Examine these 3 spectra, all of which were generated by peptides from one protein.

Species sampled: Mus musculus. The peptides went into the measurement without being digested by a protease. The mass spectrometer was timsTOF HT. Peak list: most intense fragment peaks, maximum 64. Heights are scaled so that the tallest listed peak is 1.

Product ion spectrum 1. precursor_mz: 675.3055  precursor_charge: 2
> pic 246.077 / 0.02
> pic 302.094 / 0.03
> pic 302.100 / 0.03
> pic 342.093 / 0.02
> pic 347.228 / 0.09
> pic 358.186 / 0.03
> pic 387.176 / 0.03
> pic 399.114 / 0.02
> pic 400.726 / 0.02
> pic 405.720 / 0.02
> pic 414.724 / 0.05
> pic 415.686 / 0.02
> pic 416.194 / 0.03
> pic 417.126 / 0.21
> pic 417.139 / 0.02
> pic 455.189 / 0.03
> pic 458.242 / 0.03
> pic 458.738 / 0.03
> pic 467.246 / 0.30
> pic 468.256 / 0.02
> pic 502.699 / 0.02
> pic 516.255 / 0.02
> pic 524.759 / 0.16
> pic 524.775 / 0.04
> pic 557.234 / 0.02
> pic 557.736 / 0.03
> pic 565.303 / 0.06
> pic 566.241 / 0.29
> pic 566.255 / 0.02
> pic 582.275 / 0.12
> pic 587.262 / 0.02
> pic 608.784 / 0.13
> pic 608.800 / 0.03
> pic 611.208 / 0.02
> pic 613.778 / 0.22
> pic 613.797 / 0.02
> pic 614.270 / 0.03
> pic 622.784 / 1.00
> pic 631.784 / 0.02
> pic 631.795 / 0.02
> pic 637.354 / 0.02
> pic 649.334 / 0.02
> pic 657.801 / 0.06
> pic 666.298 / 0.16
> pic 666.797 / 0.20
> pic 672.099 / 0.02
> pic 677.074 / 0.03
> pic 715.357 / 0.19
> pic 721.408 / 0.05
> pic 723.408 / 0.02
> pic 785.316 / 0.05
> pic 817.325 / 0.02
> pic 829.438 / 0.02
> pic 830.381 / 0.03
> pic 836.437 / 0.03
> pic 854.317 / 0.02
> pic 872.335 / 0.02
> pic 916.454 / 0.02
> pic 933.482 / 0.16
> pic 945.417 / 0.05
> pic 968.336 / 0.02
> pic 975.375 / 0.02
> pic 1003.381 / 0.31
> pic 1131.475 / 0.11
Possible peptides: {"GEDDPDRSMKLS": "near certain, 99%"}
Peak annotations: y3+ 347.228 | y5+ 565.303 | y6+ 721.408 | y7+ 836.437 | y8+ 933.482 | y8++ 467.246 | y9++ 524.759 | y10++ 582.275 | b3+ 302.100 | b4+ 417.126 | b7+ 785.316 | b8+ 872.335 | b9+ 1003.381 | b10+ 1131.475 | b10++ 566.241 | b11++ 622.784 | y8-NH3+ 916.454 | y8-H2O++ 458.242 | y8-NH3++ 458.738 | b4-H2O+ 399.114 | b10-H2O++ 557.234 | b11-H2O++ 613.778 | b11-NH3++ 614.270 | precursor-H2O++ 666.298 | precursor-NH3++ 666.797 | internal PDRSM 587.262 | internal PDRSMK 715.357

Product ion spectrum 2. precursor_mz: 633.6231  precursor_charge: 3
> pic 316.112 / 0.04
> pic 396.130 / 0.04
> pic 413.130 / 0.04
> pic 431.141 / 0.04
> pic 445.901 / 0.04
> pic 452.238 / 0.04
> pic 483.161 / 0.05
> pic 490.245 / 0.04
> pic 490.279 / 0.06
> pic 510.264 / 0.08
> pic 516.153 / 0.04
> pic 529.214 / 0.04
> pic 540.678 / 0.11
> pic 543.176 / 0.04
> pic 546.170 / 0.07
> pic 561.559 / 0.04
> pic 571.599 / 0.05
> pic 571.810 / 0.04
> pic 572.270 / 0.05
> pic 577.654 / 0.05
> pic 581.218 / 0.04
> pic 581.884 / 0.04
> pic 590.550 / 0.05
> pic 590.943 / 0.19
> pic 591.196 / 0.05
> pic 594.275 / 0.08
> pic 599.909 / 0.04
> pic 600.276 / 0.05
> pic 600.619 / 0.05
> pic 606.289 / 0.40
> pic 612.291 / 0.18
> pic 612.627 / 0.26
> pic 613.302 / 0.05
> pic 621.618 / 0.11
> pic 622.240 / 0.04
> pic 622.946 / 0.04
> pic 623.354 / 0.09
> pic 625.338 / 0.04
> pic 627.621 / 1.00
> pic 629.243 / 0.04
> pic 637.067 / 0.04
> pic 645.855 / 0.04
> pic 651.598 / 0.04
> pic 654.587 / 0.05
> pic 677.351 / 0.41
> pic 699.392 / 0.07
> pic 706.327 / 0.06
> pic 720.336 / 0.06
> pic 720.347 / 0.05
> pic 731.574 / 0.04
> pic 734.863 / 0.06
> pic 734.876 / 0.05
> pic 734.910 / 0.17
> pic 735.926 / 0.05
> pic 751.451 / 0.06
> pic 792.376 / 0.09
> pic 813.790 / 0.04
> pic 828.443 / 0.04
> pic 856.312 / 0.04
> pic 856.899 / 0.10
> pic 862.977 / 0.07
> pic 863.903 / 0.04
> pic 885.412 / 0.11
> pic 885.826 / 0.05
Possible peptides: {"EGEDDPDRSM[Oxidation]KLSFRT": "near certain, 99%"}
Peak annotations: y4+ 510.264 | y5+ 623.354 | y6+ 751.451 | y11++ 677.351 | y12++ 734.863 | y13++ 792.376 | y14++ 856.899 | y14+++ 571.599 | y15++ 885.412 | b3+ 316.112 | b4+ 431.141 | b5+ 546.170 | b4-H2O+ 413.130 | precursor-CH4SO+++ 612.291 | precursor-H2O+++ 627.621 | precursor-CH4SO+++ iso1 612.627

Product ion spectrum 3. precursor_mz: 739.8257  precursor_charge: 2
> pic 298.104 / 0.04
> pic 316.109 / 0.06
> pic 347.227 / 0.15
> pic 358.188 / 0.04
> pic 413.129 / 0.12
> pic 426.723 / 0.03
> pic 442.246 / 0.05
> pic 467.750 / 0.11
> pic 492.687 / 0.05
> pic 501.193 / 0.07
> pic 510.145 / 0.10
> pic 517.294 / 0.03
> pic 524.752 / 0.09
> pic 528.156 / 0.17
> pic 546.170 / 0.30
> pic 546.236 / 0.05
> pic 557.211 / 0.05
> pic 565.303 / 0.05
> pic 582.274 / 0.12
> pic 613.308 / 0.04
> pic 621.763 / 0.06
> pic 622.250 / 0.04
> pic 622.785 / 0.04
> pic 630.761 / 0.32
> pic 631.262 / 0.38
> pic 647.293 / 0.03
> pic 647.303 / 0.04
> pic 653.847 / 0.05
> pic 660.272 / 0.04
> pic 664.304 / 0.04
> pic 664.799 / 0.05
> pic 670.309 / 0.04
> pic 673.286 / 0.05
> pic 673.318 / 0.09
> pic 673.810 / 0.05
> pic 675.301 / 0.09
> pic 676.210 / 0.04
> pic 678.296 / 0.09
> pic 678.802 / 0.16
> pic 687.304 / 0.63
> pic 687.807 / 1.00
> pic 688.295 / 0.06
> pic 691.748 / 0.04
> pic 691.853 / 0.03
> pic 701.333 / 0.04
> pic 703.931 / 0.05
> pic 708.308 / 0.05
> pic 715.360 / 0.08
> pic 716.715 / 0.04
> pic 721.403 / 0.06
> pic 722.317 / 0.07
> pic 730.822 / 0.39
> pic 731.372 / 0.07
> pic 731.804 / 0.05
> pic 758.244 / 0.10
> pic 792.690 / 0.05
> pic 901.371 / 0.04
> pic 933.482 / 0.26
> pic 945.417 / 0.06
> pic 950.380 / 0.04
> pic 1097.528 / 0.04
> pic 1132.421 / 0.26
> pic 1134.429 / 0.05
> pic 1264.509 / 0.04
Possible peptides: {"EGEDDPDRSMKLS": "near certain, 99%"}
Peak annotations: y3+ 347.227 | y5+ 565.303 | y6+ 721.403 | y8+ 933.482 | y9++ 524.752 | y10++ 582.274 | y12++ 675.301 | b3+ 316.109 | b5+ 546.170 | b7+ 758.244 | b9++ 501.193 | b10+ 1132.421 | b11++ 630.761 | b12++ 687.304 | b3-H2O+ 298.104 | b4-H2O+ 413.129 | b5-H2O+ 528.156 | b9-NH3++ 492.687 | b11-H2O++ 621.763 | b11-NH3++ 622.250 | b12-H2O++ 678.296 | b12-NH3++ 678.802 | precursor-H2O++ 730.822 | internal PDRSMK 715.360 | b11++ iso1 631.262 | b12++ iso1 687.807

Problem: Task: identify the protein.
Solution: Chromogranin-A (Chga, P26339).

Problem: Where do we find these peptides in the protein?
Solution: EGEDDPDRSMKLS (375-387), EGEDDPDRSMKLSFRT (375-390), GEDDPDRSMKLS (376-387).

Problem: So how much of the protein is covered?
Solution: They cover 16 of 463 residues (3%).